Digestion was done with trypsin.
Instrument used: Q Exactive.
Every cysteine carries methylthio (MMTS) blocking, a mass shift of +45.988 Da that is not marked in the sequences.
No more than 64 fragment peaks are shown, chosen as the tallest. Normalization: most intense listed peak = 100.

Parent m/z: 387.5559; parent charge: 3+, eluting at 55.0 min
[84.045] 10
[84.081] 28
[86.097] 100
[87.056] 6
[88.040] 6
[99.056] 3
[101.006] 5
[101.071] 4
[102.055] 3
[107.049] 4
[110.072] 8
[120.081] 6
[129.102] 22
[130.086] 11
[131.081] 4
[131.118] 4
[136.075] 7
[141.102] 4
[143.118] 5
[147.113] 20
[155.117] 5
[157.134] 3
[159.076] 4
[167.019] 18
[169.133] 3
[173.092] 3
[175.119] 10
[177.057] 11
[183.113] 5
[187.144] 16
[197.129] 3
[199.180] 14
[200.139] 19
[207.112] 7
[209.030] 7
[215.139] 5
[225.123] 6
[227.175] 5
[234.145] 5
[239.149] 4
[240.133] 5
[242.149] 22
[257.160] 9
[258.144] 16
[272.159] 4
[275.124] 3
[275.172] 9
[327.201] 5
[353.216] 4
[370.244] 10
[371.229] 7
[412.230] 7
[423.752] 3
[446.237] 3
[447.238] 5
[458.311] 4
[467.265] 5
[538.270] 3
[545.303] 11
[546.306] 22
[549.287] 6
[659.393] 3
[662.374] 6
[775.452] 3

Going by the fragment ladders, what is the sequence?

The neutral mass is 1159.646 Da for the 3+ precursor at m/z 387.5559.

Take water plus a proton (19.018) as the start and read the y series from the C-terminus:
y1 147.113: +128.095 = K
y2 275.172: +128.059 = Q
y3 412.230: +137.058 = H
y4 549.287: +137.057 = H
y5 662.374: +113.087 = L/I
y6 775.452: +113.078 = L/I
From the last y ion to the intact peptide (MH+): 385.20 = residues left unassigned

What the steps support is <gap 385.20>LLHHQK; they leave the rest open. Each L may be isoleucine.

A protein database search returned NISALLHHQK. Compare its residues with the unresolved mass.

385.20: NISA, 385.196 by calculation
Total: 1159.646 Da calculated, 1159.646 Da from the precursor.

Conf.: very strong, 99%
Identified fragments: 147.113 y1, 275.172 y2, 412.230 y3, 549.287 y4, 662.374 y5, 775.452 y6, 423.752 y7^2, 467.265 y8^2, 129.102 y1-H2O, 130.086 y1-NH3, 257.160 y2-H2O, 258.144 y2-NH3, 87.056 a1, 200.139 a2, 272.159 internal-ISA, 84.045 imm Q-NH3, 84.081 imm K-NH3, 86.097 imm L/I, 101.071 imm Q, 110.072 imm H